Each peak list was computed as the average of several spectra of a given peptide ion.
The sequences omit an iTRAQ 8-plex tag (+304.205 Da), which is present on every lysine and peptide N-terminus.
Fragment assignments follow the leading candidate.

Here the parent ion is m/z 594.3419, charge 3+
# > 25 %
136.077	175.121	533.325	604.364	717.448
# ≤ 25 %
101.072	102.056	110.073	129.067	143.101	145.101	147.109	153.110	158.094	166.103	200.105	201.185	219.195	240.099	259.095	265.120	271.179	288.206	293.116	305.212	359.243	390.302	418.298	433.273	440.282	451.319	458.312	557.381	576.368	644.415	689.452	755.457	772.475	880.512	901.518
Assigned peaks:
- y1+ +R, 175.121
- y2+ +L, 288.206
- y3+ +A, 359.243
- y4+ +V, 458.312
- y5+ +V, 557.381
- y6+ +S, 644.415
- y7+ +Q, 772.475
- y8+ +E, 901.518
- b1+ +L, 418.298
- b2+ +D, 533.325
- b3+ +A, 604.364
- b4+ +L, 717.448
- b5+ +Y, 880.512
- y1-NH3+, 158.094
- y2-NH3+, 271.179
- a1+, 390.302
- a3+, 576.368
- a4+, 689.452
- internal-YE-CO, 265.120
- internal-YE, 293.116
- immonium Q, 101.072
- immonium E, 102.056
- immonium Y, 136.077
- cleaved tag, 305.212
Candidates:
1. LDALYEQSVVALR (prob. 99%)
Chemical formula: C73[13C]7H133N20[15N]O24 | Calculated monoisotopic mass: 1780.0038 Da | Bonds covered: 12 of 12 | Residues whose order the peaks leave open: none

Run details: Sample origin: Escherichia coli. The fragments were produced by HCD.